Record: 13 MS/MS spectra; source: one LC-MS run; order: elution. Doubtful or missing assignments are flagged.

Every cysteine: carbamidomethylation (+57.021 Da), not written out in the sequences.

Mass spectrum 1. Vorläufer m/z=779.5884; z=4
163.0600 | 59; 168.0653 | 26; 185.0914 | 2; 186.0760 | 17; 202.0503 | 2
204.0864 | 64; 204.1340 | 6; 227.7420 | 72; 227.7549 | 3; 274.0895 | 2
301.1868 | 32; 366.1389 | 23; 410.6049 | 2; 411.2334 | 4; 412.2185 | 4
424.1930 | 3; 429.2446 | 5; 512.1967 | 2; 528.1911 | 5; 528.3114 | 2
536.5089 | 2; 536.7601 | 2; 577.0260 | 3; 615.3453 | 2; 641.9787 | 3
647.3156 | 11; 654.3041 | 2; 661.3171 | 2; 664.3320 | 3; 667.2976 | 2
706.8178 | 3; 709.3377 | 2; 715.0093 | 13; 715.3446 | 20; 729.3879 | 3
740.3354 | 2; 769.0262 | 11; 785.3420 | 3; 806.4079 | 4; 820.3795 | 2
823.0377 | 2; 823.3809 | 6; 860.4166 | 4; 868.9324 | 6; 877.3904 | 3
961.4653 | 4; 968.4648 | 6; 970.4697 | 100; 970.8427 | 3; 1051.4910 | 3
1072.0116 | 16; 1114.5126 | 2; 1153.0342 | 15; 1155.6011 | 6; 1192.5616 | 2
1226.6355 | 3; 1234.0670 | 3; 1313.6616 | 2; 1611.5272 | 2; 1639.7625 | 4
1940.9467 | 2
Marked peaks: y2 +GK (204.1340), y3 +P (301.1868), y4 +Q (429.2446), y5 +V (528.3114), y6 +S (615.3453), y7 +N (729.3879), y11 (1155.6011), y12 +A (1226.6355), y13 +S (1313.6616), b4 (424.1930), y4-H2O (411.2334), y4-NH3 (412.2185), oxonium HexNAc-2H2O (168.0653), oxonium HexNAc-H2O (186.0760), oxonium HexNAc (204.0864), oxonium HexHexNAc (366.1389), oxonium Hex2HexNAc (528.1911), Y2^4+ (536.5089), Y3^4+ (577.0260), Y1^3+ (647.3156), Y2^3+ (715.0093), Y3^3+ (769.0262), Y4^3+ (823.0377), Y0^2+ (868.9324), Y1^2+ (970.4697), Y2^2+ (1072.0116), Y3^2+ (1153.0342), Y4^2+ (1234.0670), int. PS (185.0914), Y2^4+ iso1 (536.7601), Y2^3+ iso1 (715.3446)
ID: TANHSAPSLENSVQPGK, glycosylated (about 1378 Da of glycan, composition uncertain) (confidence 90%)

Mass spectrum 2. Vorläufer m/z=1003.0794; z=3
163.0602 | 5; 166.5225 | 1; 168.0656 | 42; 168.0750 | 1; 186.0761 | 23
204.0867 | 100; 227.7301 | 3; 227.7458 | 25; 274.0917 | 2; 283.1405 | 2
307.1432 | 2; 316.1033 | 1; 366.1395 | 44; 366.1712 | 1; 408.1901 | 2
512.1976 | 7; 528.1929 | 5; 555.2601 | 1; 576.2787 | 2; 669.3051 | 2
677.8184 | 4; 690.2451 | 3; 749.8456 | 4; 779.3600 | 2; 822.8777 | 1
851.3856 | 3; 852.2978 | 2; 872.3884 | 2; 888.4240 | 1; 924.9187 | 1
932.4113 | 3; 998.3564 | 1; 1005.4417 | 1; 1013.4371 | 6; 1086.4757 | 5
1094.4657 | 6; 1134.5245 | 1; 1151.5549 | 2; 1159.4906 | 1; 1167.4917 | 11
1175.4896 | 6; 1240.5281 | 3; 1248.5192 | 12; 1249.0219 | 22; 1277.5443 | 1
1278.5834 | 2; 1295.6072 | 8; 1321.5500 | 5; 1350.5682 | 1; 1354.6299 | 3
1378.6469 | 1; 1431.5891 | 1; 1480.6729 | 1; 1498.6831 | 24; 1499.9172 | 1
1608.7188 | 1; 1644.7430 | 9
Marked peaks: y2 +CK (307.1432), y3 +T (408.1901), y4 +F (555.2601), y5 +N (669.3051), y10 (1151.5549), y10^2+ (576.2787), b9 (888.4240), y10-NH3 (1134.5245), oxonium HexNAc-2H2O (168.0656), oxonium HexNAc-H2O (186.0761), oxonium HexNAc (204.0867), oxonium HexHexNAc (366.1395), oxonium HexHexNAcFuc (512.1976), oxonium Hex2HexNAc (528.1929), Y1^2+ (749.8456), Y1+Fuc^2+ (822.8777), Y2^2+ (851.3856), Y3^2+ (932.4113), Y4^2+ (1013.4371), Y5^2+ (1094.4657), Y0 (1295.6072), Y1 (1498.6831), Y1+Fuc (1644.7430), int. PGQ (283.1405)
ID: GSPGQTVNFTCK with an N-glycan of about 1712 Da, composition not settled (confidence 90%)

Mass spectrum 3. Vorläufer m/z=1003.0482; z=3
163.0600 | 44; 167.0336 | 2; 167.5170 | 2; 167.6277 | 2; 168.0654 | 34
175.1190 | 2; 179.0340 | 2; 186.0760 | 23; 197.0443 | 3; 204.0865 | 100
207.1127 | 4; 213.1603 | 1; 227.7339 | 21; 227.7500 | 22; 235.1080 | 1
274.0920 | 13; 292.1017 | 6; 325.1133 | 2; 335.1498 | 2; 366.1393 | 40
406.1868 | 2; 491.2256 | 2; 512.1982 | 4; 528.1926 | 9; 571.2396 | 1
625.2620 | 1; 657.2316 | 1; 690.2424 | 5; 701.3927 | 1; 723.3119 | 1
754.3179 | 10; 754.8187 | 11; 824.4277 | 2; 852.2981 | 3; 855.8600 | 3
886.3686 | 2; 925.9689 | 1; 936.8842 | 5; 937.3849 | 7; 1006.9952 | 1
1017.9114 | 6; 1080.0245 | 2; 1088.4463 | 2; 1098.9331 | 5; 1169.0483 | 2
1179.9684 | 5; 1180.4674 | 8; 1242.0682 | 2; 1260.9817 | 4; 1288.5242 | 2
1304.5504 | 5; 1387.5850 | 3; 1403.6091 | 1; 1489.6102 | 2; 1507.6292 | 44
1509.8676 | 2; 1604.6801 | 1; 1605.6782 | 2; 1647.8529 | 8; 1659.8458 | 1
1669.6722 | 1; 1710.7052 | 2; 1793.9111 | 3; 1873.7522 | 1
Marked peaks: y1 +R (175.1190), y2 +C (335.1498), y3 +A (406.1868), b2 +SF (235.1080), b5 +ANA (491.2256), a2 (207.1127), oxonium HexNAc-2H2O (168.0654), oxonium HexNAc-H2O (186.0760), oxonium HexNAc (204.0865), oxonium HexHexNAc (366.1393), oxonium Hex2HexNAc (528.1926), Y1^2+ (754.3179), Y2^2+ (855.8600), Y3^2+ (936.8842), Y4^2+ (1017.9114), Y5^2+ (1098.9331), Y0 (1304.5504), Y1 (1507.6292), Y2 (1710.7052), Y1^2+ iso1 (754.8187), Y3^2+ iso1 (937.3849)
ID: SFANAMYNACR plus an N-glycan near 1703 Da; its composition is open (confidence 90%)

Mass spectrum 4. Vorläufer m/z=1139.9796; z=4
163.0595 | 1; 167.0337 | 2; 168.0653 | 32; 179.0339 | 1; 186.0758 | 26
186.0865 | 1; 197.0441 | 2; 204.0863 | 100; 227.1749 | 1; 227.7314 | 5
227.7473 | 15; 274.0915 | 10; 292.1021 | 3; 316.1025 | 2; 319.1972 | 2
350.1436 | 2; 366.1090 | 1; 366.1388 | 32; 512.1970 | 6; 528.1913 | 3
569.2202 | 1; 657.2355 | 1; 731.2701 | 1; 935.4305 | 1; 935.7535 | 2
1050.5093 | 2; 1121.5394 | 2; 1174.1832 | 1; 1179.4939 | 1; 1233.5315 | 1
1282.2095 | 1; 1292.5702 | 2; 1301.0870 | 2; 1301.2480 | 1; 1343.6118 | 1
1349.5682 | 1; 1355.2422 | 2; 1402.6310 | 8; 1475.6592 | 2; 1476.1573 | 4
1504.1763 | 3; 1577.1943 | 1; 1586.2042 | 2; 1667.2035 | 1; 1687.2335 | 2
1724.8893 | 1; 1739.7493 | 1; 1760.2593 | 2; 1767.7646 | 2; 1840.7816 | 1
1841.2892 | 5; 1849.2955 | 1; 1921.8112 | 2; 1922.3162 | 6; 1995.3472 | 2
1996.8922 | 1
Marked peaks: none
ID: unknown

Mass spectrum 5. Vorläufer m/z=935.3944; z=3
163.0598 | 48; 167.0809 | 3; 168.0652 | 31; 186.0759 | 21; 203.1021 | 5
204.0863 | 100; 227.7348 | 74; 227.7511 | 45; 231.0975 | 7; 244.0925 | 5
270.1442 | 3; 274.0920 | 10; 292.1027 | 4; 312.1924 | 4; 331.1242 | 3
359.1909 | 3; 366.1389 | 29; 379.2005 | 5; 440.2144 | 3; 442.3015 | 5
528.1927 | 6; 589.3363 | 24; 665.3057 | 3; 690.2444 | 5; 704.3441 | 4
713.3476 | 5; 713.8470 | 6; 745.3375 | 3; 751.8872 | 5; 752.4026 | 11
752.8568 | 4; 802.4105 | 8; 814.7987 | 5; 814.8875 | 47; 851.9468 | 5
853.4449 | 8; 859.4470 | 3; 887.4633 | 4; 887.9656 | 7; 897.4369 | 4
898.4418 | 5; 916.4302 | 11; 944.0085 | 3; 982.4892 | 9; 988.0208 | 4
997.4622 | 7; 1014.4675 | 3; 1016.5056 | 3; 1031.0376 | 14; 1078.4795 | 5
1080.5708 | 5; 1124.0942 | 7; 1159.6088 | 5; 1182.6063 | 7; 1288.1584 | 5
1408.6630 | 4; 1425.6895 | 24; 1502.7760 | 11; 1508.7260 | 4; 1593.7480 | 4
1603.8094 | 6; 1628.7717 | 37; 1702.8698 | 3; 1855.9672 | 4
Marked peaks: y3 +TMK (379.2005), y5 +PL (589.3363), y6 +Y (752.4026), y7 +T (853.4449), y8 +E (982.4892), y10 +SL (1182.6063), b2 +NE (244.0925), b3 +S (331.1242), oxonium HexNAc-2H2O (168.0652), oxonium HexNAc-H2O (186.0759), oxonium HexNAc (204.0863), oxonium HexHexNAc (366.1389), oxonium Hex2HexNAc (528.1927), Y3^3+ (665.3057), Y0^2+ (713.3476), Y1^2+ (814.8875), Y2^2+ (916.4302), Y3^2+ (997.4622), Y4^2+ (1078.4795), Y0 (1425.6895), Y1 (1628.7717), int. ET-CO (203.1021), int. ET (231.0975), int. PLT (312.1924), Y0^2+ iso1 (713.8470)
ID: NESLETYPLTMK with an N-glycan of about 1378 Da, composition not settled (confidence 90%)

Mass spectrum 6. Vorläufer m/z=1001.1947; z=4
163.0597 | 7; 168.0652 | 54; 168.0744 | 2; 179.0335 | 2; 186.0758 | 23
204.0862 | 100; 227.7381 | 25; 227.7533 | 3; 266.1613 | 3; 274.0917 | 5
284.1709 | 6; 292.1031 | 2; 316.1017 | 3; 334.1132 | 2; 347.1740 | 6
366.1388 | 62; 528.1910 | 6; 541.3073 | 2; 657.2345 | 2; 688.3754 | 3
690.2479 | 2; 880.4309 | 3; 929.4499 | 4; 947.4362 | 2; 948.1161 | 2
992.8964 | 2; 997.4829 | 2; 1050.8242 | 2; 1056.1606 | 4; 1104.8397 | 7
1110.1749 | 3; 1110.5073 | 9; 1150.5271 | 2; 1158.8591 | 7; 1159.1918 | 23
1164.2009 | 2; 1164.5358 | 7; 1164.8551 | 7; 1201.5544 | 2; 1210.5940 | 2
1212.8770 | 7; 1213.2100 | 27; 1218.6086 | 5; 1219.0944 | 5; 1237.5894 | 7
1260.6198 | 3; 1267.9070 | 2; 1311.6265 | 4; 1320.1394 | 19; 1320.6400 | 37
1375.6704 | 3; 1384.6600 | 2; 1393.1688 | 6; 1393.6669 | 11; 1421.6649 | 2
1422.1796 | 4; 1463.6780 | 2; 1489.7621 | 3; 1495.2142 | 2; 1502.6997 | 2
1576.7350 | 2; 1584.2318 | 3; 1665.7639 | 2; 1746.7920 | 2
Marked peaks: none
ID: none found

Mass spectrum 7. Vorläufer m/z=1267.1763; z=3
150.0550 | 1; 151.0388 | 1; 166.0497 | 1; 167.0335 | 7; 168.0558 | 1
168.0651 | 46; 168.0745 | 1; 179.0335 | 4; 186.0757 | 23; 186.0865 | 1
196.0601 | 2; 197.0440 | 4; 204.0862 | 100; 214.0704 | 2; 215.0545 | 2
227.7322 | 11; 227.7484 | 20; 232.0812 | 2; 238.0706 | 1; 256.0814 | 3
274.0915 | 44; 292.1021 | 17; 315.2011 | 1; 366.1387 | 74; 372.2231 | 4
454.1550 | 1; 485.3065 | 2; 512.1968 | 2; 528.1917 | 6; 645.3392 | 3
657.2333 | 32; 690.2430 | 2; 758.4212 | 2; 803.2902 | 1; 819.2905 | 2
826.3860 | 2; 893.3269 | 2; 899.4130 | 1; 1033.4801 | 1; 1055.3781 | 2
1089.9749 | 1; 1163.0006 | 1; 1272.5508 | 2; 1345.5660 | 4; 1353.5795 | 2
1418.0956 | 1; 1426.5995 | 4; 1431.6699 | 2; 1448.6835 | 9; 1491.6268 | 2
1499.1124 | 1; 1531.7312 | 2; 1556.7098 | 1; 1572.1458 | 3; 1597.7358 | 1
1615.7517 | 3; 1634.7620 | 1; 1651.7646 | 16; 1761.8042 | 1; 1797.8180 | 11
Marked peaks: y3 +PAK (315.2011), y4 +G (372.2231), y5 +I (485.3065), y6 +C (645.3392), y7 +L (758.4212), y9 +CD (1033.4801), oxonium HexNAc-2H2O (168.0651), oxonium HexNAc-H2O (186.0757), oxonium HexNAc (204.0862), oxonium NeuAc-H2O (274.0915), oxonium NeuAc (292.1021), oxonium HexHexNAc (366.1387), oxonium HexHexNAcFuc (512.1968), oxonium Hex2HexNAc (528.1917), oxonium HexHexNAcNeuAc (657.2333), Y1^2+ (826.3860), Y1+Fuc^2+ (899.4130), Y4^2+ (1089.9749), Y0 (1448.6835), Y1 (1651.7646), Y1+Fuc (1797.8180)
ID: N[Glycan:HexNAc4Hex5Fuc1NeuAc2]STLCDLCIGPAK (confidence 90%)
Precursor error: -0.8 ppm
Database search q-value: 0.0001

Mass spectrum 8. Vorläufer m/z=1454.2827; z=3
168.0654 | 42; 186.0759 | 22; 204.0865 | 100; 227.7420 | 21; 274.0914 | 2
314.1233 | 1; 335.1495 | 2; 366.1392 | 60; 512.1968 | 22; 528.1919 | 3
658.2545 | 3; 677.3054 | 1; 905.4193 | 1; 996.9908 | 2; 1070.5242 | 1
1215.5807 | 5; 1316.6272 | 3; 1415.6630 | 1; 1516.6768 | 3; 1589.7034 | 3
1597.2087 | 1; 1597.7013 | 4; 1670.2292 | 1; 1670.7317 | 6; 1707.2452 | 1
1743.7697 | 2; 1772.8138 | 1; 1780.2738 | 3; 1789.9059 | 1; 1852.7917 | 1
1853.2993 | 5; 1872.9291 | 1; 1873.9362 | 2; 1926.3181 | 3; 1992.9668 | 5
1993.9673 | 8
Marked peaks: y2 +CR (335.1495), y5 +NVE (677.3054), y7 +EV (905.4193), y10 +PNV (1215.5807), y11 +T (1316.6272), oxonium HexNAc-2H2O (168.0654), oxonium HexNAc-H2O (186.0759), oxonium HexNAc (204.0865), oxonium NeuAc-H2O (274.0914), oxonium HexHexNAc (366.1392), oxonium HexHexNAcFuc (512.1968), oxonium Hex2HexNAc (528.1919), Y1^2+ (996.9908), Y0 (1789.9059), Y1 (1992.9668), Y1 iso1 (1993.9673)
ID: FLNVTPNVEVNVECR plus an N-glycan near 2571 Da; its composition is open (confidence 90%)

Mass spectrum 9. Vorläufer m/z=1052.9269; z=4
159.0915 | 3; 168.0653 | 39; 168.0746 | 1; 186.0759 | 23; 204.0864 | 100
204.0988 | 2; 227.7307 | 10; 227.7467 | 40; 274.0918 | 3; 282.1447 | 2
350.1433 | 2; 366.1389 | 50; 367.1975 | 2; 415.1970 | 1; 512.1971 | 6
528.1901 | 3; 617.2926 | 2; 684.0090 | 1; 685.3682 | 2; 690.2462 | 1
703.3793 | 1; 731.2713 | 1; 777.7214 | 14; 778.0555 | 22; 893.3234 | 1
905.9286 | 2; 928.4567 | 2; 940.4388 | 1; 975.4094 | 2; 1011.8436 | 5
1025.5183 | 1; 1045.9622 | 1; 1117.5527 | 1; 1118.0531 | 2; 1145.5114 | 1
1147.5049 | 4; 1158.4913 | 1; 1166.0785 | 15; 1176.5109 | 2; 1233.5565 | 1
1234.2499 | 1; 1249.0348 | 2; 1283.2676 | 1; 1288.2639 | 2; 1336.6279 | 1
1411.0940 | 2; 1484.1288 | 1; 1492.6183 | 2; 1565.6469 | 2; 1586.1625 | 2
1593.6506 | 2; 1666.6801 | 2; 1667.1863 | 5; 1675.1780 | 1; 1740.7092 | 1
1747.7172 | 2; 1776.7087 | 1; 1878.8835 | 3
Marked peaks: y3 +GYK (367.1975), y5 +SY (617.2926), y8 +NDE (975.4094), y10 +GL (1145.5114), b3 +LDW (415.1970), oxonium HexNAc-2H2O (168.0653), oxonium HexNAc-H2O (186.0759), oxonium HexNAc (204.0864), oxonium HexHexNAc (366.1389), oxonium HexHexNAcFuc (512.1971), oxonium Hex2HexNAc (528.1901), Y0^2+ (1045.9622), Y1^2+ (1147.5049), Y2^2+ (1249.0348), Y4^2+ (1411.0940), Imm-W (159.0915)
ID: LDWLGNCSGLNDESYGYK plus an N-glycan near 2118 Da; its composition is open (confidence 90%)

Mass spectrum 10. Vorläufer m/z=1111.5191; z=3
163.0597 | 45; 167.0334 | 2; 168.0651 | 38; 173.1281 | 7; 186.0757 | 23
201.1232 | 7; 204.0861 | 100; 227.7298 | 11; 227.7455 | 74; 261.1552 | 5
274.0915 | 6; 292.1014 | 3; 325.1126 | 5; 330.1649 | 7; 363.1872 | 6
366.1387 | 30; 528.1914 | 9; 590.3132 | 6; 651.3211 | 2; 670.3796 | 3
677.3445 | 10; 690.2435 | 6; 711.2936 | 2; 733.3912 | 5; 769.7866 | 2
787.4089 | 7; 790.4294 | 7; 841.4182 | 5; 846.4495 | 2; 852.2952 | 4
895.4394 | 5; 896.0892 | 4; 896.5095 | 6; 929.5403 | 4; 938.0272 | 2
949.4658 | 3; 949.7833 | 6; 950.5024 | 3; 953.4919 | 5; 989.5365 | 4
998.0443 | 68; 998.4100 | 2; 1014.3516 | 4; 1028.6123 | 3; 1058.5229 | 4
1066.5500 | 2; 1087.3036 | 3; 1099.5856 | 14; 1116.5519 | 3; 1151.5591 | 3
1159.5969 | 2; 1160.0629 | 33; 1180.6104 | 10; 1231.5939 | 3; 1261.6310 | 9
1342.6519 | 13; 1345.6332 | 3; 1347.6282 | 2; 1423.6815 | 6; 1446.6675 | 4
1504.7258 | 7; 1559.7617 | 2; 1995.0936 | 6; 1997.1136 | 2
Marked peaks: y2 +NK (261.1552), y8 (929.5403), y9 +V (1028.6123), b6 (651.3211), b9 +LVS (950.5024), b8-NH3 (846.4495), oxonium HexNAc-2H2O (168.0651), oxonium HexNAc-H2O (186.0757), oxonium HexNAc (204.0861), oxonium HexHexNAc (366.1387), oxonium Hex2HexNAc (528.1914), Y2^3+ (733.3912), Y3^3+ (787.4089), Y5^3+ (895.4394), Y0^2+ (896.5095), Y1^2+ (998.0443), Y2^2+ (1099.5856), Y3^2+ (1180.6104), Y4^2+ (1261.6310), Y5^2+ (1342.6519), Y1 (1995.0936), int. SL-CO (173.1281), int. SL (201.1232)
ID: INNTHALVSLLQNLNK carrying about 1541 Da of N-glycan of unsettled composition (confidence 90%)

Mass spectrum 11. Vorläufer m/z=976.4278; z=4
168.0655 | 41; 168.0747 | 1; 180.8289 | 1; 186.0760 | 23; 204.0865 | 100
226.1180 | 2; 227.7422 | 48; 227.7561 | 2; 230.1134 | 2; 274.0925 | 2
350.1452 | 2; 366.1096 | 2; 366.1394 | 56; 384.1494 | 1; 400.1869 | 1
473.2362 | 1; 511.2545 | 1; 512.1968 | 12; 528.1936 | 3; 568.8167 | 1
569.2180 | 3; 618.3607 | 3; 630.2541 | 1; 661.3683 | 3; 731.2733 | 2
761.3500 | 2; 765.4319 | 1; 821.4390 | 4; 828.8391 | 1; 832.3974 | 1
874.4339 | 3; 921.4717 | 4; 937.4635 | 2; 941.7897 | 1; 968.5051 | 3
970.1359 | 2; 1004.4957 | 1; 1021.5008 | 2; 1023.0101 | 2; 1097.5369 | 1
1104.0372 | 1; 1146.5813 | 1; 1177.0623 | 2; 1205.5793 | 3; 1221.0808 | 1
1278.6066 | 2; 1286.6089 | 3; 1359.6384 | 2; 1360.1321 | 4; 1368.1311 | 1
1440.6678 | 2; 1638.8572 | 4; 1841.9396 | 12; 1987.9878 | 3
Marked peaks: y5 (618.3607), y6 +F (765.4319), b7 (761.3500), b8 +I (874.4339), b9 +F (1021.5008), b6-H2O (630.2541), oxonium HexNAc-2H2O (168.0655), oxonium HexNAc-H2O (186.0760), oxonium HexNAc (204.0865), oxonium HexHexNAc (366.1394), oxonium HexHexNAcFuc (512.1968), oxonium Hex2HexNAc (528.1936), Y1^2+ (921.4717), Y2^2+ (1023.0101), Y3^2+ (1104.0372), Y0 (1638.8572), Y1 (1841.9396), Y1+Fuc (1987.9878), int. TQ (230.1134)
ID: MTQESALIFPFLNK carrying about 2264 Da of N-glycan of unsettled composition (confidence 90%)

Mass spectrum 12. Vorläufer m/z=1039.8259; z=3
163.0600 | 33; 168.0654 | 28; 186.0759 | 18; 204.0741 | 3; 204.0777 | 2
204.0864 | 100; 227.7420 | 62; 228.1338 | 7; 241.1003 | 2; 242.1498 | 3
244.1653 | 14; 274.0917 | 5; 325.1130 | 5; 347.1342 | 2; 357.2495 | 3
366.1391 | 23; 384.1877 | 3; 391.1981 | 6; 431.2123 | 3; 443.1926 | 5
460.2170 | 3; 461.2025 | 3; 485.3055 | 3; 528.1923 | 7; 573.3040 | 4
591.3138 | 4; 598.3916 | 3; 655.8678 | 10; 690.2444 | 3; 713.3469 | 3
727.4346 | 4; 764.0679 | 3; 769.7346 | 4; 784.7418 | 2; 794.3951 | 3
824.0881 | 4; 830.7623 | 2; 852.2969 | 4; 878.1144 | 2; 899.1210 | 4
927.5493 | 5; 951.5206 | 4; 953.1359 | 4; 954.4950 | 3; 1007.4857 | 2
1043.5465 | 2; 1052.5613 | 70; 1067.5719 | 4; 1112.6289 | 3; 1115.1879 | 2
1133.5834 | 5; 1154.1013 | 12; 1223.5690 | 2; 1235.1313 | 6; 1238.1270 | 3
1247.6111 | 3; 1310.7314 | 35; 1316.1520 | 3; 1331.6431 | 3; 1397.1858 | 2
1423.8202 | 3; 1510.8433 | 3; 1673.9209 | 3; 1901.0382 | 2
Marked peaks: y2 +PK (244.1653), y3 +L (357.2495), y4 +Q (485.3055), y5 +I (598.3916), y6 +E (727.4346), y8 +SI (927.5493), y10 +GQ (1112.6289), y12 +PT (1310.7314), y12^2+ (655.8678), y13 +L (1423.8202), y14 +S (1510.8433), y15 +Y (1673.9209), b2 +LN (228.1338), b3 +Y (391.1981), b5 +SL (591.3138), b4-H2O (460.2170), b4-NH3 (461.2025), b5-H2O (573.3040), oxonium HexNAc-2H2O (168.0654), oxonium HexNAc-H2O (186.0759), oxonium HexNAc (204.0864), oxonium HexHexNAc (366.1391), oxonium Hex2HexNAc (528.1923), Y2^3+ (769.7346), Y1^2+ (1052.5613), Y2^2+ (1154.1013), Y3^2+ (1235.1313), Y4^2+ (1316.1520), Y5^2+ (1397.1858), Y0 (1901.0382), int. IQ (242.1498), int. PTGQ (384.1877)
ID: LN[Glycan:HexNAc2Hex5]YSLPTGQSIEIQLPK (confidence 90%)
Precursor error: +0.8 ppm
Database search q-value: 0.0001

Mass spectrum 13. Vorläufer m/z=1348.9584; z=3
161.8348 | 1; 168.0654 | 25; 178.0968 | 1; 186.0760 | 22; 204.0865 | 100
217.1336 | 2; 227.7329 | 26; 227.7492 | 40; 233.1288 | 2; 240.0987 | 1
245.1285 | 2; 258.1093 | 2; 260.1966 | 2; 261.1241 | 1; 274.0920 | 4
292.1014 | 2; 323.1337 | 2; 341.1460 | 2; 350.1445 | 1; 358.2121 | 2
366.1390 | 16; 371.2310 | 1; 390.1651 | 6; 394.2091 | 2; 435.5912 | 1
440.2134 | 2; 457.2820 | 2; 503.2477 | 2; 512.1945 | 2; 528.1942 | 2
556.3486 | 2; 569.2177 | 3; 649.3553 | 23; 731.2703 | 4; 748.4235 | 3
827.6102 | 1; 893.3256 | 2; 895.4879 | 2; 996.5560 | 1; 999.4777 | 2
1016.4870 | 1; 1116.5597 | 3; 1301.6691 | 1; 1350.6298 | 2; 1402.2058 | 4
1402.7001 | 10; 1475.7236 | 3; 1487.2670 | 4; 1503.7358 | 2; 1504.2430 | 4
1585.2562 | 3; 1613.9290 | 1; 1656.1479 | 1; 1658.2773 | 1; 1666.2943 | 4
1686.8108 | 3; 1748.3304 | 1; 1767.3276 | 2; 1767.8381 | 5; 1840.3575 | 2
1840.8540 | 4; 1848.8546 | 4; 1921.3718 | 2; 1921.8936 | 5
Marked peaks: y2 +IK (260.1966), y5 +PYE (649.3553), y6 +V (748.4235), y7 +F (895.4879), y8 +T (996.5560), b2 +EQ (258.1093), b10 (1116.5597), y3-H2O (371.2310), b2-H2O (240.0987), b3-H2O (341.1460), b4-H2O (440.2134), b9-H2O (999.4777), oxonium HexNAc-2H2O (168.0654), oxonium HexNAc-H2O (186.0760), oxonium HexNAc (204.0865), oxonium HexHexNAc (366.1390), oxonium HexHexNAcFuc (512.1945), oxonium Hex2HexNAc (528.1942), Y1^2+ (1402.2058), Y2^2+ (1503.7358), int. PF-CO (217.1336), int. PY-CO (233.1288), int. PF (245.1285), int. PY (261.1241), int. PFL (358.2121), int. PYE (390.1651), int. PFLV (457.2820), int. PYEI (503.2477), int. PFLVV (556.3486), Y1^2+ iso1 (1402.7001), Y2^2+ iso1 (1504.2430)
ID: EQTVSDPFLVVSNTSTFVPYEIK, glycosylated (about 1445 Da of glycan, composition uncertain) (confidence 90%)

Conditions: The proteins underwent trypsin digestion. The fragmentation method was HCD.